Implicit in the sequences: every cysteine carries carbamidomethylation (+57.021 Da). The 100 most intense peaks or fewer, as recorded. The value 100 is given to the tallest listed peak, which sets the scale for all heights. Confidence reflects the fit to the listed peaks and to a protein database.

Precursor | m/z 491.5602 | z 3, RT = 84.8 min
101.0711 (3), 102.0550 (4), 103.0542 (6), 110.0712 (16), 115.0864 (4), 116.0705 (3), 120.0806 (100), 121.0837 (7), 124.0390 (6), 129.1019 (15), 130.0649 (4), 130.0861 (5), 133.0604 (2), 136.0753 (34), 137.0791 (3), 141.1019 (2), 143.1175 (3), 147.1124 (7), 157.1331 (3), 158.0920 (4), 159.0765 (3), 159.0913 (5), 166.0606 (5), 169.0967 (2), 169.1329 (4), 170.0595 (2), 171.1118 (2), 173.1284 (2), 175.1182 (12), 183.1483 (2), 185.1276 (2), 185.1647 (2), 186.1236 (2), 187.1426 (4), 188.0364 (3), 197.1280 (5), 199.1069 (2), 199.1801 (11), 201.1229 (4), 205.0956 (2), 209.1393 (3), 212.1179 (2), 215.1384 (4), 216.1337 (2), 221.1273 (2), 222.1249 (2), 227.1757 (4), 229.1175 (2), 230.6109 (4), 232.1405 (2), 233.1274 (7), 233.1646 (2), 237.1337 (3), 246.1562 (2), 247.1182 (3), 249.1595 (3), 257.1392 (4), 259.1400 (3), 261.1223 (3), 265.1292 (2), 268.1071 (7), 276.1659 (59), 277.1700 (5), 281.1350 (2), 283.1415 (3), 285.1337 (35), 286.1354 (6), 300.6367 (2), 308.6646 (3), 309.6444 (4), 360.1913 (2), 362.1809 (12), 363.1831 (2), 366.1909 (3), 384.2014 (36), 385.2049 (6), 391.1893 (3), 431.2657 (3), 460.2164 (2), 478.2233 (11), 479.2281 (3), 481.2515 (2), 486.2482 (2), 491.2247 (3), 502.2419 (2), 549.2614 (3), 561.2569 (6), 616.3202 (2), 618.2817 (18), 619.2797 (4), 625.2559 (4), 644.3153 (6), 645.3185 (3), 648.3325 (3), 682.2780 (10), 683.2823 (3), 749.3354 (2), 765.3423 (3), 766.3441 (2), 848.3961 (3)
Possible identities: {"FHVPYFGM[+15.9949]TDSR": "99%"}
Mods: oxidation on M8 | Chemical formula: C67H93N17O19S | Intensity explained: 57% | Bond coverage: 8 of 11 | Source protein: 3-isopropylmalate dehydratase (DASC09_003150, A0AAV5QEZ8) | Residues: 105-116 | Measured neutral mass: 1471.659 Da | Stretches of unproven order: F1-H2, T9-S11
Peak labels: y1 (175.1182), y4 (478.2233), y5 (625.2559), y6 (682.2780), b2 (285.1337), b3 (384.2014), b4 (481.2515), b5 (644.3153), b7 (848.3961), y1-NH3 (158.0920), y4-H2O (460.2164), y4-H2O++ (230.6109), y5-CH4SO (561.2569), y6-CH4SO (618.2817), b3-H2O (366.1909), a2 (257.1392), a5 (616.3202), int. VP-CO (169.1329), int. VP (197.1280), int. FG (205.0956), int. HV-CO (209.1393), int. PY-CO (233.1274), int. HV (237.1337), int. PY (261.1223), int. VPY (360.1913), imm. H (110.0712), imm. F (120.0806), imm. Y (136.0753), imm. F isotope (121.0837), imm. Y isotope (137.0791), b2 isotope (286.1354), b3 isotope (385.2049), y4 isotope (479.2281), y6-CH4SO isotope (619.2797), b5 isotope (645.3185), y6 isotope (683.2823)

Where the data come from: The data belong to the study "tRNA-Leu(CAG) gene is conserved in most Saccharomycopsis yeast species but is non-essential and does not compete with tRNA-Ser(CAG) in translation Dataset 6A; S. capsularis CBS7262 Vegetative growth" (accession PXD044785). The specimen is from Saccharomycopsis capsularis. Conditions of this sample: strain: CBS7262; material: cells; time: vegetative growth, 3 days; medium: YPD agar. Cleaved with trypsin. Peptides were fragmented with HCD and the spectra were recorded on Q Exactive.